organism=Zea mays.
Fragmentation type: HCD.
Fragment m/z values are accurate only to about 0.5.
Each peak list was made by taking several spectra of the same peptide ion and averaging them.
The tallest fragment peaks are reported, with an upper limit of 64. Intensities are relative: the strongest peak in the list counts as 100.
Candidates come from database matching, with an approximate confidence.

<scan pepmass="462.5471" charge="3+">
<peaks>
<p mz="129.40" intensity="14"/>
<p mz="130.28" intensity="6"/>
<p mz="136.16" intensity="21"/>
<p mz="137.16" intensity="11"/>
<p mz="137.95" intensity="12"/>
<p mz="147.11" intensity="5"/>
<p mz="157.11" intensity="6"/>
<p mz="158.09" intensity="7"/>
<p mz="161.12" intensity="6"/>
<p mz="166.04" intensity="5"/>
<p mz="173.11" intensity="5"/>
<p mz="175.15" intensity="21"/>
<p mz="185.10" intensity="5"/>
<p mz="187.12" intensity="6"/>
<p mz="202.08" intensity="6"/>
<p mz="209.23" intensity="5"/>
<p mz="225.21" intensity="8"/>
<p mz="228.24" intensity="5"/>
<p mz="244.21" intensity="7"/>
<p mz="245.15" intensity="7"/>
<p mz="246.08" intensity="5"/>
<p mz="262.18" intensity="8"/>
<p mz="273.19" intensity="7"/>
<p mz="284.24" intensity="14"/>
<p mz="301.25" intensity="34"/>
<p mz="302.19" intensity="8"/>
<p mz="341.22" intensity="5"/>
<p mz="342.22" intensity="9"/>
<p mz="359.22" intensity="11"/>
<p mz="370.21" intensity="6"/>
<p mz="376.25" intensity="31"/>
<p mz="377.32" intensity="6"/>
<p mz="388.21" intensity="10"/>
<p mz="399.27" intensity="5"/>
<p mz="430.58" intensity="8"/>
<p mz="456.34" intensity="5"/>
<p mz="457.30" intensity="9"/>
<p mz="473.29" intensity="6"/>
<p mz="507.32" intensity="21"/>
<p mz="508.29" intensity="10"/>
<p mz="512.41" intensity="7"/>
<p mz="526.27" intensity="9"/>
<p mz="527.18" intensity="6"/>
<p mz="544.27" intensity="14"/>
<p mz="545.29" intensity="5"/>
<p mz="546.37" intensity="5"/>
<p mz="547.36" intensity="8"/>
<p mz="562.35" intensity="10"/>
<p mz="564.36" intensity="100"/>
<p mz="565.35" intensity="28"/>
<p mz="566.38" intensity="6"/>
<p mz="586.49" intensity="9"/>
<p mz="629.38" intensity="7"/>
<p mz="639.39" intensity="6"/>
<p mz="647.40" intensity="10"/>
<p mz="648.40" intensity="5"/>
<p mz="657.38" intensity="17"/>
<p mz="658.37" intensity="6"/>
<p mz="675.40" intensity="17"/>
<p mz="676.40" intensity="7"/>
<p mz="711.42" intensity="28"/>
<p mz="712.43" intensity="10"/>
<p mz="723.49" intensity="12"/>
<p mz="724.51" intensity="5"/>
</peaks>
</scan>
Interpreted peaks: 175.15 is y1 +R, 262.18 is y2 +S, 376.25 is y3 +N, 507.32 is y4 +M, 564.36 is y5 +G, 711.42 is y6 +F, 456.34 is y8^2 +SL, 301.25 is b2 +YH, 388.21 is b3 +S, 562.35 is b5 +SS, 675.40 is b6 +L, 244.21 is y2-H2O, 359.22 is y3-NH3, 370.21 is b3-H2O, 457.30 is b4-H2O, 544.27 is b5-H2O, 657.38 is b6-H2O, 273.19 is a2, 136.16 is immonium Y, 377.32 is y3 isotope, 545.29 is b5-H2O isotope, 565.35 is y5 isotope, 658.37 is b6-H2O isotope, 676.40 is b6 isotope, 712.43 is y6 isotope
First choice: YHSSSLFGMNSR - very strong
Theoretical neutral mass: 1384.6194 Da; Explained intensity: 61%; Backbone bonds with an ion: 10 of 11